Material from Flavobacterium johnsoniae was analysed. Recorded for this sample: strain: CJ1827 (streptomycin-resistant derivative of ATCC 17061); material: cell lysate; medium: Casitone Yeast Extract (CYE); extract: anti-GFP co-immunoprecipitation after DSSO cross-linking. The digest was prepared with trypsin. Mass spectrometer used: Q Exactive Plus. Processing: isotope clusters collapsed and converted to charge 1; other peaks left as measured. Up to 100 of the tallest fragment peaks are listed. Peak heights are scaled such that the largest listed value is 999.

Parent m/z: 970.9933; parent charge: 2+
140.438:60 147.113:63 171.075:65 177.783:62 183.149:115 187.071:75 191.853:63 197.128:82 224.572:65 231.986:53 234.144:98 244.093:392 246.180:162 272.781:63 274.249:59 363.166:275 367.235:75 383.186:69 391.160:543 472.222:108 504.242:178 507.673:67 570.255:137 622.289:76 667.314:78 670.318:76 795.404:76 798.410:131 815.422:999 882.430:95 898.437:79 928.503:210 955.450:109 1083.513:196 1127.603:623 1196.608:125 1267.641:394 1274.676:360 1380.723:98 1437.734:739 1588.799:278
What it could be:
- DAGFIYFGAALPNDKDVK (0.99)
Molecular formula: C90H133N21O27 | Precursor error: +2.1 ppm | Backbone bonds with an ion: 10 of 17 | Source protein: Zinc protease (SAMN05444388_1068, A0A1M5PRW3) | Residues: 346-363 | Taxon: Flavobacterium johnsoniae
Annotation: y_1 (147.113), y_2 (246.180), y_7 (815.422), y_8 (928.503), y_11 (1127.603), y_12 (1274.676), y_13 (1437.734), b_2 (187.071), b_3 (244.093), b_4 (391.160), b_5 (504.242), b_6 (667.314), a_4 (363.166)